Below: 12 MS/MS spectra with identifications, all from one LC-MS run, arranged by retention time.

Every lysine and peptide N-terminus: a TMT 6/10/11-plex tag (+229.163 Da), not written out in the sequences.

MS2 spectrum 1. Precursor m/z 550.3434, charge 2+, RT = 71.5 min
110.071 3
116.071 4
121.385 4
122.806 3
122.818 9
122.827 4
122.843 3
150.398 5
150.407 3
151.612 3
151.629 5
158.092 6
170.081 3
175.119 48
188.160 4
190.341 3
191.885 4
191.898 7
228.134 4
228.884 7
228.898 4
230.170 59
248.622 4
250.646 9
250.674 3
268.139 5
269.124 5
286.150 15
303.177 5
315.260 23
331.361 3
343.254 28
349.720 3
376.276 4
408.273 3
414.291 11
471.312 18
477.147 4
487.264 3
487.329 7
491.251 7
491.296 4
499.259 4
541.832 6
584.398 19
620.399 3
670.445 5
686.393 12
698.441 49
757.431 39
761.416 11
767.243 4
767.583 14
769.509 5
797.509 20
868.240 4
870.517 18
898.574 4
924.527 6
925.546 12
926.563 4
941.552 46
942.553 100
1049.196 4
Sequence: IAGLNVQR (prob. 99%)
PTMs: only the fixed ones | Molecular formula: C45[13C]4H87N14[15N]O13 | Theoretical neutral mass: 1098.6712 Da | Precursor error: +0.9 ppm | Order taken from the database: none
Fragment ions: 175.119 is y(1); 303.177 is y(2); 686.393 is y(6); 757.431 is y(7); 343.254 is b(1); 414.291 is b(2); 471.312 is b(3); 584.398 is b(4); 698.441 is b(5); 797.509 is b(6); 158.092 is y(1)-NH3; 286.150 is y(2)-NH3; 499.259 is y(4)-NH3; 315.260 is a(1); 670.445 is a(5); 769.509 is a(6); 541.832 is prec-NH3^2+; 228.134 is LN internal; 230.170 is whole tag

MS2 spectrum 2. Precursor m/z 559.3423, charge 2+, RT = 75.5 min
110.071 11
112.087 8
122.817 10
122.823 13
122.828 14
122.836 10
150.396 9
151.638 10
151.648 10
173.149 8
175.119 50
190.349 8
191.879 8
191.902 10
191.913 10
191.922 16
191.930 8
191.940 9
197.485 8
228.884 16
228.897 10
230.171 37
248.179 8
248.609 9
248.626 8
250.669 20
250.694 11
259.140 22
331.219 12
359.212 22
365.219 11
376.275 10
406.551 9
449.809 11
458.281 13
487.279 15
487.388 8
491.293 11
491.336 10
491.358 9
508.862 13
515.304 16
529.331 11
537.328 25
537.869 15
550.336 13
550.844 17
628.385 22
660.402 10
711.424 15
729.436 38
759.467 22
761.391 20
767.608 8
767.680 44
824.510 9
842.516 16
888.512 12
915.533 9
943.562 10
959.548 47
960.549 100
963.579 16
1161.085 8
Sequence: EVGLTITR (prob. 99%)
PTMs: only the fixed ones | Molecular formula: C46[13C]4H89N12[15N]O15 | Theoretical neutral mass: 1116.6706 Da | Precursor error: -0.5 ppm | Source protein: Arginine repressor (argR, A0AAC9M0I5) | Species: Lacticaseibacillus rhamnosus | Order taken from the database: none
Fragment ions: 175.119 is y(1); 660.402 is y(6); 759.467 is y(7); 359.212 is b(1); 458.281 is b(2); 515.304 is b(3); 628.385 is b(4); 729.436 is b(5); 842.516 is b(6); 943.562 is b(7); 259.140 is y(2)-NH3; 711.424 is b(5)-H2O; 824.510 is b(6)-H2O; 331.219 is a(1); 550.336 is prec-H2O^2+; 112.087 is imm R-NH3; 230.171 is whole tag

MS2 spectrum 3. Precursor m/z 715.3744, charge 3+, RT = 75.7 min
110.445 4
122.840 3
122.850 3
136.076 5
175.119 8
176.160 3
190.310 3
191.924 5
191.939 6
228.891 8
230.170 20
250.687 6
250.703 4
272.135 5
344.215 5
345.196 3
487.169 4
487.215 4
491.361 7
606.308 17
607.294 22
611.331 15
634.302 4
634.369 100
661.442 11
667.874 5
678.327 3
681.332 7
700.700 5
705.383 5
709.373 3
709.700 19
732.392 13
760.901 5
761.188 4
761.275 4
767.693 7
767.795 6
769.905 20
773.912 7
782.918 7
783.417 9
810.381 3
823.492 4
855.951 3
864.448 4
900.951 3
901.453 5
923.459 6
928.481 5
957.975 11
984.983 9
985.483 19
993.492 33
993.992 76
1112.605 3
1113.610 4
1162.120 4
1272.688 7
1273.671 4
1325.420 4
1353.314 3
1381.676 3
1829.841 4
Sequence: NFDEKELETYQNR (prob. 99%)
PTMs: only the fixed ones | Molecular formula: C88[13C]8H148N22[15N]2O31 | Theoretical neutral mass: 2143.0951 Da | Precursor error: +2.9 ppm | Source protein: Mannitol-1-phosphate 5-dehydrogenase (mtlD, A0A1Y0DWW7) | Species: Lacticaseibacillus rhamnosus | Order taken from the database: F2-D3, K5-E6
Fragment ions: 175.119 is y(1); 681.332 is y(5); 810.381 is y(6); 923.459 is y(7); 705.383 is y(9)^2+; 769.905 is y(10)^2+; 900.951 is y(12)^2+; 344.215 is b(1); 606.308 is b(3); 611.331 is b(6)^2+; 667.874 is b(7)^2+; 732.392 is b(8)^2+; 782.918 is b(9)^2+; 864.448 is b(10)^2+; 928.481 is b(11)^2+; 272.135 is y(2)-NH3; 760.901 is y(10)-H2O^2+; 773.912 is b(9)-H2O^2+; 709.373 is prec-H2O^3+; 709.700 is prec-NH3^3+; 136.076 is imm Y; 230.170 is whole tag; 783.417 is b(9)^2+ M+1; 901.453 is y(12)^2+ M+1

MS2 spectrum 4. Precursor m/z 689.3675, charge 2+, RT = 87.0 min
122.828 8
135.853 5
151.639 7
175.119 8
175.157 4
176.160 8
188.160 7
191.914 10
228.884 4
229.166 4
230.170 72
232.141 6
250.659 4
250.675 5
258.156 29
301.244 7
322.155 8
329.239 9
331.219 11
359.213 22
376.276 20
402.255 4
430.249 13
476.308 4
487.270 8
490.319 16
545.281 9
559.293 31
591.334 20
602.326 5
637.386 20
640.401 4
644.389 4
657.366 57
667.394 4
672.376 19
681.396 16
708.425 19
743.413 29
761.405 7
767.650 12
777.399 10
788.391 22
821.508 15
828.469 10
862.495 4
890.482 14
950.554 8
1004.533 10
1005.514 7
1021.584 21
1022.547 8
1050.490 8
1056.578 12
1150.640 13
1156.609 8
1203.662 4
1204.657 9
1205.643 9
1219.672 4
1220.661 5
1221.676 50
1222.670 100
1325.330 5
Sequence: AEDIVALDM[Oxidation]R (prob. 90%)
PTMs: oxidation on M9 | Molecular formula: C55[13C]4H101N14[15N]O20S | Theoretical neutral mass: 1376.7173 Da | Precursor error: +2.3 ppm | Source protein: Ribosomal silencing factor RsfS (rsfS, A0A0E3CRP2) | Species: Lacticaseibacillus rhamnosus | Order taken from the database: A1-E2, I4-A6, L7-D8
Fragment ions: 175.119 is y(1); 322.155 is y(2); 430.249 is b(2); 545.281 is b(3); 828.469 is b(6); 1056.578 is b(8); 258.156 is y(2)-CH4SO; 402.255 is a(2); 657.366 is prec-CH4SO^2+; 230.170 is whole tag

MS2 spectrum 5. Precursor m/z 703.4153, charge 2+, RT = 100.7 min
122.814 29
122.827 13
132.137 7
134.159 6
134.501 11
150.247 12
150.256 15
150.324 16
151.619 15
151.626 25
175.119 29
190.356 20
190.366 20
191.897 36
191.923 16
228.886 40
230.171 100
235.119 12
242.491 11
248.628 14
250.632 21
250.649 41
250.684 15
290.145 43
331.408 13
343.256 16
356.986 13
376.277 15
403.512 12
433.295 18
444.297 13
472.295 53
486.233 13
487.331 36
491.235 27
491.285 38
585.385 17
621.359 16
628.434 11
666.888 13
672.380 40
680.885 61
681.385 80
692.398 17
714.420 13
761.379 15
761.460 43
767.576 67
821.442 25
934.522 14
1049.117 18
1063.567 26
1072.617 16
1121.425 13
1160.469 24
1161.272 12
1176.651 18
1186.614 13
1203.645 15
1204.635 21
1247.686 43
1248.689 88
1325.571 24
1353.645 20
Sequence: LEIEAGMGK (prob. 90%)
PTMs: only the fixed ones | Molecular formula: C56[13C]8H110N12[15N]2O18S | Theoretical neutral mass: 1404.8052 Da | Precursor error: +7.7 ppm | Source protein: Polyphosphate kinase (ppk, A0A508YH37) | Species: Lacticaseibacillus rhamnosus | Order taken from the database: G6-M7
Fragment ions: 376.277 is y(1); 433.295 is y(2); 621.359 is y(4); 692.398 is y(5); 821.442 is y(6); 934.522 is y(7); 1063.567 is y(8); 343.256 is b(1); 472.295 is b(2); 585.385 is b(3); 714.420 is b(4); 444.297 is a(2); 230.171 is whole tag

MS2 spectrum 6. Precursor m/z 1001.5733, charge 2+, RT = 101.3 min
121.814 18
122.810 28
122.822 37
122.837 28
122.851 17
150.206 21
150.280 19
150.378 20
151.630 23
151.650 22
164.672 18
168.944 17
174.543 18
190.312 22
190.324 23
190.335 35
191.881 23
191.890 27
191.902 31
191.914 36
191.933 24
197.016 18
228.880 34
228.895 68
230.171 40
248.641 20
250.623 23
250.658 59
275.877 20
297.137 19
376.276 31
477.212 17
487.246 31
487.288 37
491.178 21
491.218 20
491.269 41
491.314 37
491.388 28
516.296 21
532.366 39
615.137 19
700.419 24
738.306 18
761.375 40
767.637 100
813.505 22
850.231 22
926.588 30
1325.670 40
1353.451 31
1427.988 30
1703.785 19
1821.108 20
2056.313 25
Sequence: TANIALLHYEDGVK (prob. 90%)
PTMs: only the fixed ones | Molecular formula: C85[13C]8H150N20[15N]2O26 | Theoretical neutral mass: 2001.1301 Da | Precursor error: +1.0 ppm | Source protein: Large ribosomal subunit protein uL2 (rplB, A0A2A5L381) | Species: Lacticaseibacillus rhamnosus | Order taken from the database: T1-N3, I4-A5, H8-D11, G12-V13
Fragment ions: 376.276 is y(1); 532.366 is y(3); 516.296 is b(3); 700.419 is b(5); 813.505 is b(6); 926.588 is b(7); 230.171 is whole tag

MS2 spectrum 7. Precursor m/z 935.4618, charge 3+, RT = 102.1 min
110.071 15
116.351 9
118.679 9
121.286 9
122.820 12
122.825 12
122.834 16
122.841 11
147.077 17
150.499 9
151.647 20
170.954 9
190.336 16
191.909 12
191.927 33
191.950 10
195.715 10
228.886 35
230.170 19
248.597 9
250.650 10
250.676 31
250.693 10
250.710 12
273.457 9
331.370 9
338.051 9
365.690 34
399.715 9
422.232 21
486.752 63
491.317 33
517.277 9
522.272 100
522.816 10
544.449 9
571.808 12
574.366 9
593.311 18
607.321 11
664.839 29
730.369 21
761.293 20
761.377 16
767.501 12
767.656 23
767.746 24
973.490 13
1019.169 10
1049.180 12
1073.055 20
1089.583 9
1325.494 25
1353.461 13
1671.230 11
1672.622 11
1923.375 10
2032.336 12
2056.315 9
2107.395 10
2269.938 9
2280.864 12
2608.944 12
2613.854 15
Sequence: YEAHLEAVADEEEAKANDDVQ (prob. 99%)
PTMs: only the fixed ones | Molecular formula: C114[13C]8H188N28[15N]2O45 | Theoretical neutral mass: 2803.3554 Da | Precursor error: +2.9 ppm | Order taken from the database: Y1-E2, A7-V8, A14-V20
Fragment ions: 147.077 is y(1); 1089.583 is y(8); 522.272 is b(2); 593.311 is b(3); 730.369 is b(4); 365.690 is b(4)^2+; 422.232 is b(5)^2+; 486.752 is b(6)^2+; 571.808 is b(8)^2+; 607.321 is b(9)^2+; 664.839 is b(10)^2+; 110.071 is imm H; 230.170 is whole tag

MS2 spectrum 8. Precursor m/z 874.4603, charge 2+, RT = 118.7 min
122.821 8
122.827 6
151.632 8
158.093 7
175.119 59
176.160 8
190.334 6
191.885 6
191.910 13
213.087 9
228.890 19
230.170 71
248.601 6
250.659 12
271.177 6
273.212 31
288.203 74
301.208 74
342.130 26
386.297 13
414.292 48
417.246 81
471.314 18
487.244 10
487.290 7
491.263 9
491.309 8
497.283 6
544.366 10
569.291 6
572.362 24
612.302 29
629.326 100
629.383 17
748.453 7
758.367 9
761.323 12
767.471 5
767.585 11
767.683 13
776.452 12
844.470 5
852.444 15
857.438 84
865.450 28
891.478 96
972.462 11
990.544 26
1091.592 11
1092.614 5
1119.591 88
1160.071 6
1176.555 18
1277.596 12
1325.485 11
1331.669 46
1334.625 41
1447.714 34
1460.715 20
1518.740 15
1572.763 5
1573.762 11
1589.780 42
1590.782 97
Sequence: ALGTGFDVEPDELR (prob. 99%)
PTMs: only the fixed ones | Molecular formula: C74[13C]4H123N18[15N]O26 | Theoretical neutral mass: 1746.8991 Da | Precursor error: +4.0 ppm | Source protein: Glucose-6-phosphate 1-dehydrogenase (zwf, A0AAP7FYX4) | Species: Lacticaseibacillus rhamnosus | Order taken from the database: P10-D11
Fragment ions: 175.119 is y(1); 288.203 is y(2); 417.246 is y(3); 629.326 is y(5); 758.367 is y(6); 857.438 is y(7); 972.462 is y(8); 1176.555 is y(10); 1277.596 is y(11); 1334.625 is y(12); 1447.714 is y(13); 301.208 is b(1); 414.292 is b(2); 471.314 is b(3); 572.362 is b(4); 629.383 is b(5); 776.452 is b(6); 891.478 is b(7); 990.544 is b(8); 1119.591 is b(9); 1331.669 is b(11); 1460.715 is b(12); 158.093 is y(1)-NH3; 271.177 is y(2)-NH3; 612.302 is y(5)-NH3; 273.212 is a(1); 386.297 is a(2); 544.366 is a(4); 748.453 is a(6); 1091.592 is a(9); 865.450 is prec-H2O^2+; 213.087 is PD internal; 342.130 is EPD internal; 230.170 is whole tag

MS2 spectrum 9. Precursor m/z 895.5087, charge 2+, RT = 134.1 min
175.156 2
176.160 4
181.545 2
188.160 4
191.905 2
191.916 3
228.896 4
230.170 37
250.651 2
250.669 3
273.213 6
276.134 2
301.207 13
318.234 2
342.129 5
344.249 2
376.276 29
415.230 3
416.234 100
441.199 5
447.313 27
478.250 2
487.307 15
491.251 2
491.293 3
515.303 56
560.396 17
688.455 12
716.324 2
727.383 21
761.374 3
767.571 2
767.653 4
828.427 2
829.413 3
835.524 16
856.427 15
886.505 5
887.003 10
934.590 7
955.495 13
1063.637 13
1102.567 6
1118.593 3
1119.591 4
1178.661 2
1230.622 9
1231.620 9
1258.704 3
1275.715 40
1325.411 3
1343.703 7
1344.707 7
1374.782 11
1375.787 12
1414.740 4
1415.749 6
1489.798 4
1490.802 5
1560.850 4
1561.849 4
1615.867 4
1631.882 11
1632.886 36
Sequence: ADVPDEVFQLAK (prob. 99%)
PTMs: only the fixed ones | Molecular formula: C76[13C]8H134N16[15N]2O24 | Theoretical neutral mass: 1789.0027 Da | Precursor error: +0.1 ppm | Source protein: Asparagine--tRNA ligase (asnS, A0AAP8J2M5) | Species: Lacticaseibacillus rhamnosus | Order taken from the database: none
Fragment ions: 376.276 is y(1); 447.313 is y(2); 560.396 is y(3); 688.455 is y(4); 835.524 is y(5); 934.590 is y(6); 1063.637 is y(7); 1178.661 is y(8); 1275.715 is y(9); 1374.782 is y(10); 1489.798 is y(11); 301.207 is b(1); 416.234 is b(2); 515.303 is b(3); 727.383 is b(5); 856.427 is b(6); 955.495 is b(7); 1102.567 is b(8); 1230.622 is b(9); 1343.703 is b(10); 1414.740 is b(11); 273.213 is a(1); 487.307 is a(3); 828.427 is a(6); 886.505 is prec-H2O^2+; 887.003 is prec-NH3^2+; 276.134 is FQ internal; 342.129 is PDE internal; 441.199 is VPDE internal; 716.324 is PDEVFQ internal; 230.170 is whole tag; 1231.620 is b(9) M+1; 1344.707 is b(10) M+1; 1375.787 is y(10) M+1; 1415.749 is b(11) M+1; 1490.802 is y(11) M+1

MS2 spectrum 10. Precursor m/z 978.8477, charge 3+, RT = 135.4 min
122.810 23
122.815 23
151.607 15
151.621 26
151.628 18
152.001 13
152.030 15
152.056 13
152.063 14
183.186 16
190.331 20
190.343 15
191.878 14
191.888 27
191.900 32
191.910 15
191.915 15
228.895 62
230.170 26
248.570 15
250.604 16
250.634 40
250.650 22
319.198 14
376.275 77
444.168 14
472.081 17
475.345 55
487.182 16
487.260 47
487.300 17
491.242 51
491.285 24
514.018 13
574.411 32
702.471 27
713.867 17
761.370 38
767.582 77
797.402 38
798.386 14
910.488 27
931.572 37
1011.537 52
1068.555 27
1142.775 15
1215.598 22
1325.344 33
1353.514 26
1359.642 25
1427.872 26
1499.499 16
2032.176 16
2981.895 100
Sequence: AFFSDLTGM[Oxidation]GSQTGGSTLTQQVVK (prob. 90%)
PTMs: oxidation on M9 | Molecular formula: C122[13C]8H210N30[15N]2O42S | Theoretical neutral mass: 2933.5210 Da | Precursor error: +0.1 ppm | Order taken from the database: A1-D5, G10-S11, Q12-L18, T19-Q20
Fragment ions: 376.275 is y(1); 475.345 is y(2); 574.411 is y(3); 702.471 is y(4); 931.572 is y(6); 797.402 is b(5); 910.488 is b(6); 1011.537 is b(7); 1068.555 is b(8); 1215.598 is b(9); 1359.642 is b(11); 230.170 is whole tag

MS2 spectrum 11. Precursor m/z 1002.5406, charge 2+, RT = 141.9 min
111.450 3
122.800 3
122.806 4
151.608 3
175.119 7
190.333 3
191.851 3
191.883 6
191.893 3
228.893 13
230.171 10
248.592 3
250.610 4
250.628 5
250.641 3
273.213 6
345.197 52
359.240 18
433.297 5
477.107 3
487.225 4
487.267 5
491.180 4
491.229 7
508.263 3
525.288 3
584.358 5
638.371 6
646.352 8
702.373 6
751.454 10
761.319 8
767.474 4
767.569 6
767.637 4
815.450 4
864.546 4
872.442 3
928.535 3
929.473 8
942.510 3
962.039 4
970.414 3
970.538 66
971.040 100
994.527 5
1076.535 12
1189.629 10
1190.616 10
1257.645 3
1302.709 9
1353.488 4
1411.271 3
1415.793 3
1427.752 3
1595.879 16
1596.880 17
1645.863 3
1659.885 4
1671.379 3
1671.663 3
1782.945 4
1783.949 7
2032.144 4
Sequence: DPM[Oxidation]IILFGPEATDALR (prob. 99%)
PTMs: oxidation on M3 | Molecular formula: C87[13C]4H147N20[15N]O27S | Theoretical neutral mass: 2003.0601 Da | Precursor error: +3.3 ppm | Order taken from the database: P2-M3, P9-E10, A11-D13, A14-L15
Fragment ions: 175.119 is y(1); 359.240 is y(3); 646.352 is y(6); 872.442 is y(8); 929.473 is y(9); 1076.535 is y(10); 1189.629 is y(11); 1302.709 is y(12); 1415.793 is y(13); 1659.885 is y(15); 345.197 is b(1); 702.373 is b(4); 815.450 is b(5); 928.535 is b(6); 1645.863 is b(13); 1595.879 is y(15)-CH4SO; 525.288 is b(3)-CH4SO; 638.371 is b(4)-CH4SO; 751.454 is b(5)-CH4SO; 864.546 is b(6)-CH4SO; 970.538 is prec-CH4SO^2+; 230.171 is whole tag; 971.040 is prec-CH4SO^2+ M+1; 1596.880 is y(15)-CH4SO M+1

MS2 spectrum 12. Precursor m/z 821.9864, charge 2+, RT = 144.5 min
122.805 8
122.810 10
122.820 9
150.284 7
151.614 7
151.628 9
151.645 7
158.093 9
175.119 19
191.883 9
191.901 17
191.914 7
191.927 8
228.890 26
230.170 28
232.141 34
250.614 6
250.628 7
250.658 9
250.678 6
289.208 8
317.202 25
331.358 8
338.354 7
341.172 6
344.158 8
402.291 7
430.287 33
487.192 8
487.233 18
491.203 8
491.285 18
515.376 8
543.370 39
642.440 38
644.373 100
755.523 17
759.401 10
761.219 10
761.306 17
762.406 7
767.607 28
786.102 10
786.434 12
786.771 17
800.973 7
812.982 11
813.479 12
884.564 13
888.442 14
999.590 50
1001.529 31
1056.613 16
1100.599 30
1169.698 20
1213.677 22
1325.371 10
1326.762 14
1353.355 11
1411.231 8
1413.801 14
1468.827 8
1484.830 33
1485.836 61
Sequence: SLLVLEDGILEGR (prob. 99%)
PTMs: only the fixed ones | Molecular formula: C70[13C]4H128N17[15N]O23 | Theoretical neutral mass: 1641.9504 Da | Precursor error: +4.8 ppm | Order taken from the database: L10-E11
Fragment ions: 175.119 is y(1); 232.141 is y(2); 644.373 is y(6); 759.401 is y(7); 888.442 is y(8); 1001.529 is y(9); 1100.599 is y(10); 1213.677 is y(11); 1326.762 is y(12); 317.202 is b(1); 430.287 is b(2); 543.370 is b(3); 642.440 is b(4); 755.523 is b(5); 884.564 is b(6); 999.590 is b(7); 1056.613 is b(8); 1169.698 is b(9); 158.093 is y(1)-NH3; 344.158 is y(3)-NH3; 289.208 is a(1); 402.291 is a(2); 515.376 is a(3); 812.982 is prec-H2O^2+; 230.170 is whole tag; 813.479 is prec-H2O^2+ M+1

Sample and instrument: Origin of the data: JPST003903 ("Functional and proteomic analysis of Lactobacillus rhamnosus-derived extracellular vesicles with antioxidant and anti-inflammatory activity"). The sample comes from Lacticaseibacillus rhamnosus. Experimental condition: strain: BS-Pro-8 (KCTC 15876BP); material: bacterial vesicles (extracellular vesicles and cell-derived vesicles, pooled); method: TMT 6-plex, nano-LC C18, Orbitrap Exploris 480; tmt channels: extracellular vesicles and cell-derived vesicles. The protease used was trypsin. Which fragmentation method? HCD.